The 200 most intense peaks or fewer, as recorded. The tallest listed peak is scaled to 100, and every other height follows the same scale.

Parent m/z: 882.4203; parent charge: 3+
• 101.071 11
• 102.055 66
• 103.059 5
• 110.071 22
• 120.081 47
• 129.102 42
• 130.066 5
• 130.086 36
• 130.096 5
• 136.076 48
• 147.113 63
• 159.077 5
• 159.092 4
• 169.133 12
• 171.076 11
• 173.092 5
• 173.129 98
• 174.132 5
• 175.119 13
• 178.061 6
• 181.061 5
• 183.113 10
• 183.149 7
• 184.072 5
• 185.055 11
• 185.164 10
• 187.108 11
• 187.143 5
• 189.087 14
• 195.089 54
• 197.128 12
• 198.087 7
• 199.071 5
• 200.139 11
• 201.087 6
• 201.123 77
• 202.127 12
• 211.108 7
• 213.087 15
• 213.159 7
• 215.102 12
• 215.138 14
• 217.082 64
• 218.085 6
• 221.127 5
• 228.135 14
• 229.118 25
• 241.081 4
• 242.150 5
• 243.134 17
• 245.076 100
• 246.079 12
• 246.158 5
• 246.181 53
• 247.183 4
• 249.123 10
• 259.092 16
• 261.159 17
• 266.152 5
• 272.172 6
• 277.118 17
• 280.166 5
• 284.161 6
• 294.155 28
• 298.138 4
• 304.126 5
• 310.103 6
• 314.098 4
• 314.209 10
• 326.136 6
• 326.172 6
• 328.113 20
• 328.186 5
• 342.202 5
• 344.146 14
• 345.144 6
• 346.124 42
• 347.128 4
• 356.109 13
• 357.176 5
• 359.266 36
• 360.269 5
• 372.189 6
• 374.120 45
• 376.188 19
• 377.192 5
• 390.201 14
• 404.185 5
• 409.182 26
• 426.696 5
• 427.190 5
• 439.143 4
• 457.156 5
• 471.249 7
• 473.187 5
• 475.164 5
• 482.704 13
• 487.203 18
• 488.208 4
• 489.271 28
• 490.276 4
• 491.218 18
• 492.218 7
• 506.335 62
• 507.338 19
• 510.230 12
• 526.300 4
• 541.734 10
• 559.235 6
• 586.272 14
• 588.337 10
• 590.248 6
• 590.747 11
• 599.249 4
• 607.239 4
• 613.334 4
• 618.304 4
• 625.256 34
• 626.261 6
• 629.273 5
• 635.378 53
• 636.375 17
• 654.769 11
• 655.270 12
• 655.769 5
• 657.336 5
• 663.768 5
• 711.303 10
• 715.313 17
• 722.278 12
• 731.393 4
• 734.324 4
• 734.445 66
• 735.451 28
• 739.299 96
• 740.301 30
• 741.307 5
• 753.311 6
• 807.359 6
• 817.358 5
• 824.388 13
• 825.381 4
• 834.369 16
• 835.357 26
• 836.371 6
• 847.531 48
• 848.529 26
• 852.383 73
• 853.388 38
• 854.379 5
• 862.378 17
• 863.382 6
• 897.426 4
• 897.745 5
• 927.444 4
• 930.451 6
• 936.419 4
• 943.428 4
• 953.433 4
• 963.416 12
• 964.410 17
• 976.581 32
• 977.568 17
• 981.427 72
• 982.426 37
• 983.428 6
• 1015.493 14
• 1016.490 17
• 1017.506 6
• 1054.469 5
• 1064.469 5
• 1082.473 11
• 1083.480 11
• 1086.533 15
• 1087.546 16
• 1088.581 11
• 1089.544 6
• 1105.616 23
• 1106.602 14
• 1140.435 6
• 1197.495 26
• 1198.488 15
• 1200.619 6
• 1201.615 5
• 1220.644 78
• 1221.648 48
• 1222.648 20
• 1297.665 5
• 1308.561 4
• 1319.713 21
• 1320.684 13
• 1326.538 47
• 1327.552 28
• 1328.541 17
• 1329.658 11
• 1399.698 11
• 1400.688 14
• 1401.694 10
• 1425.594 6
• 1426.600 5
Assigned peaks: y1 +K = 147.113; y2 +V = 246.181; y3 +L = 359.266; y4 +F = 506.335; y5 +E = 635.378; y6 +V = 734.445; y7 +I = 847.531; y8 +E = 976.581; y9 +E = 1105.616; y10 +D = 1220.644; y11 +V = 1319.713; y15 2+ = 897.426; b2 +GH = 195.089; b3 +V = 294.155; b4 +D = 409.182; b5 +T = 510.230; b6 +D = 625.256; b7 +N = 739.299; b8 +L = 852.383; b8 2+ = 426.696; b9 +E = 981.427; b9 2+ = 491.218; b10 +T = 1082.473; b10 2+ = 541.734; b11 +D = 1197.495; b11 2+ = 599.249; b12 +E = 1326.538; b12 2+ = 663.768; b13 +V = 1425.594; b15 2+ +DE = 835.357; y1-H2O = 129.102; y1-NH3 = 130.086; y9-NH3 = 1088.581; b6-H2O = 607.239; b6-H2O 2+ = 304.126; b7-NH3 = 722.278; b8-H2O = 834.369; b9-H2O = 963.416; b9-NH3 = 964.410; b9-NH3 2+ = 482.704; b10-H2O = 1064.469; b11-H2O 2+ = 590.248; b11-NH3 2+ = 590.747; b12-H2O 2+ = 654.769; b12-NH3 2+ = 655.270; a7 = 711.303; a8 = 824.388; a9 = 953.433; int. IV-CO = 185.164; int. VD-CO = 187.108; int. DT-CO = 189.087; int. DT-H2O = 199.071; int. NL-CO = 200.139; int. EV-CO = 201.123; int. EV-H2O = 211.108; int. IV = 213.159; int. VD = 215.102; int. LE-CO = 215.138; int. DT = 217.082; int. NL = 228.135; int. EV = 229.118; int. EE-H2O = 241.081; int. LE = 243.134; int. DE = 245.076; int. EF-CO = 249.123; int. EE = 259.092; int. FL = 261.159; int. EF = 277.118; int. DEV-H2O = 326.136; int. ETD-H2O = 328.113; int. EIV = 342.202; int. DEV = 344.146; int. ETD = 346.124; int. DEE-H2O = 356.109; int. NLE = 357.176; int. EFL-H2O = 372.189; int. DEE = 374.120; int. VEF = 376.188; int. EFL = 390.201; int. EVDE = 473.187; int. ETDE = 475.164; int. DEEI = 487.203; int. IVEF = 489.271; immonium E = 102.055; immonium H = 110.071; immonium F = 120.081; immonium E M+1 = 103.059; int. EV-CO M+1 = 202.127; int. DT M+1 = 218.085; int. DE M+1 = 246.079; y2 M+1 = 247.183; int. ETD M+1 = 347.128; y3 M+1 = 360.269; int. VEF M+1 = 377.192; int. DEEI M+1 = 488.208; int. IVEF M+1 = 490.276; y4 M+1 = 507.338; b6 M+1 = 626.261; b12-NH3 2+ M+1 = 655.769; y6 M+1 = 735.451; b7 M+1 = 740.301; b7 M+2 = 741.307; y7 M+1 = 848.529; b8 M+1 = 853.388; b9 M+1 = 982.426; b9 M+2 = 983.428; b10 M+1 = 1083.480; y10 M+1 = 1221.648; y10 M+2 = 1222.648; b12 M+1 = 1327.552; b13 M+1 = 1426.600
Shortlist:
  GHVDTDNLETDEVDEEIVEFLVK: 99%
PTMs: none
Precursor error: -0.0 ppm
Share of listed intensity explained: 76%
Residues whose order the peaks leave open: G1-H2

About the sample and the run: The sample was obtained from Drosophila melanogaster. Digestion was done with trypsin. Mass spectrometer Q Exactive, fragmentation HCD.